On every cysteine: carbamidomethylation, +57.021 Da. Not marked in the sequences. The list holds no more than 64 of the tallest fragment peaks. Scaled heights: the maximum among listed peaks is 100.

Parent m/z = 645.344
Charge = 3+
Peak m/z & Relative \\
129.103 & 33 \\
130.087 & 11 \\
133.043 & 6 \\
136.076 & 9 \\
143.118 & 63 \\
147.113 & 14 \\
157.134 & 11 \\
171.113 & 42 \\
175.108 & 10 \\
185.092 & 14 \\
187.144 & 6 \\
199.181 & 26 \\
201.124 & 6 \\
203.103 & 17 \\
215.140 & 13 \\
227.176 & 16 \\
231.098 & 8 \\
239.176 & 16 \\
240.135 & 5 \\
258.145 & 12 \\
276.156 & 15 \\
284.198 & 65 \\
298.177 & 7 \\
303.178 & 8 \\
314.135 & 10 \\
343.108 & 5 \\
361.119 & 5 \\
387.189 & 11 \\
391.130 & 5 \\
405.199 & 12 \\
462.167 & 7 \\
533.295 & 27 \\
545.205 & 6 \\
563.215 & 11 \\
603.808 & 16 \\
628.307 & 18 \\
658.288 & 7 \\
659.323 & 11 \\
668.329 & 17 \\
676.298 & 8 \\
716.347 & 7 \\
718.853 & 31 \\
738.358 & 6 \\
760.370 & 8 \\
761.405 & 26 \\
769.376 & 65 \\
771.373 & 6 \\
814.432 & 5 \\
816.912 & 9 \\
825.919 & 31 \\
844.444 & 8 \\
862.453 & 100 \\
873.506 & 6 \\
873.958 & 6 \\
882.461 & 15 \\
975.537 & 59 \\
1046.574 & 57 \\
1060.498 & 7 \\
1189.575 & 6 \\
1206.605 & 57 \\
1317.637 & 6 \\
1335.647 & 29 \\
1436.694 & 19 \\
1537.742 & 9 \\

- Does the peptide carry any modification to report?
  No, none.

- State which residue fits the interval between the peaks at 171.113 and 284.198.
  Difference 113.085, in line with leucine or isoleucine (L/I) (residue mass 113.084).

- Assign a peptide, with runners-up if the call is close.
    GLLLTTECAITDIKEEK, probability 99%

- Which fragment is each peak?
  129.103 y1-18 | 130.087 y1-17 | 133.043 Imm-C(cam) | 143.118 a2 | 147.113 y1 | 171.113 b2 | 187.144 internal-LT-28 | 199.181 internal-LL-28 | 203.103 y3^2 | 215.140 internal-LT | 227.176 internal-LL | 231.098 internal-TE | 258.145 y2-18 | 276.156 y2 | 284.198 b3 | 343.108 internal-ECA-18 | 361.119 internal-ECA | 387.189 y3-18 | 391.130 internal-TEC | 405.199 y3 | 462.167 internal-TECA | 533.295 y4 | 603.808 y10^2 | 659.323 y11-18^2 | 668.329 y11^2 | 718.853 y12^2 | 760.370 y13-18^2 | 761.405 y6 | 769.376 y13^2 | 816.912 y14-18^2 | 825.919 y14^2 | 844.444 y7-18 | 862.453 y7 | 882.461 y15^2 | 975.537 y8 | 1046.574 y9 | 1189.575 y10-17 | 1206.605 y10 | 1317.637 y11-18 | 1335.647 y11 | 1436.694 y12 | 1537.742 y13

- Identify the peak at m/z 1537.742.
  m/z 1537.742 is due to y13, that is, the last 13 residues (TTECAITDIKEEK), charge 1+.